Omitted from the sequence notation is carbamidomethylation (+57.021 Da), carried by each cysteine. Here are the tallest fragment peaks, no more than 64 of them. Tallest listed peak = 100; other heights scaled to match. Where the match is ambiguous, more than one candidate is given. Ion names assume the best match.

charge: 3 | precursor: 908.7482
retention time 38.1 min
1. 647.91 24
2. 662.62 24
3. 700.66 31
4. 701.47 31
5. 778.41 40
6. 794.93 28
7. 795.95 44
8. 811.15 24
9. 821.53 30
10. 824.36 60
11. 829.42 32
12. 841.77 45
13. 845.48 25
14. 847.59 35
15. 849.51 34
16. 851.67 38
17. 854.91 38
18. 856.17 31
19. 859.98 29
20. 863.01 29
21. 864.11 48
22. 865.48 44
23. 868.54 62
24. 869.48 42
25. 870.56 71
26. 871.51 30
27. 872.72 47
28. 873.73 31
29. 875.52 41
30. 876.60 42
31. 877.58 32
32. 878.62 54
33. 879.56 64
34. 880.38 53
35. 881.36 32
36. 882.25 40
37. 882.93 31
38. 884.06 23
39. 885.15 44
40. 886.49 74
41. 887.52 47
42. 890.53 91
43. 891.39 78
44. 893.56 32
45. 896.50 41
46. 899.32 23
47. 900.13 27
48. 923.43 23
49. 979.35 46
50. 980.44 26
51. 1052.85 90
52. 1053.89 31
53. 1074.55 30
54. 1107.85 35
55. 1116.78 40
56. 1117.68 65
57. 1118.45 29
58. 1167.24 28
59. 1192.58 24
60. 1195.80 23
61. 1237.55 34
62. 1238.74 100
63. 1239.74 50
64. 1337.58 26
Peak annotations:
| m/z | ion |
|---|---|
| 841.77 | y17++ |
| 885.15 | y18++ |
| 979.35 | y20++ |
| 1052.85 | y21++ |
| 1238.74 | y25++ or b25++ |
Candidates, best first:
1. SCSGVEFSTSGSSNTDTGKVSGTLETK selected as M+1 | about even
2. SCSGVEFSTSGSSN(+0.98)TDTGKVSGTLETK | less likely
Neutral mass: 2723.223 Da (M+1 peak)

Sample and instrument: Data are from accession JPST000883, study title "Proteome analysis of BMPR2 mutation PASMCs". Sample organism: Mus musculus. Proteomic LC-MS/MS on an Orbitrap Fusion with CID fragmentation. Sample details: material: pulmonary artery smooth muscle cells; genotype: BMPR2 mutant, PERK conditional knockout; treatment: hypoxia. The proteins had been digested by trypsin. The instrument in this experiment was Orbitrap Fusion ETD. Fragment tolerance: 0.5 m/z.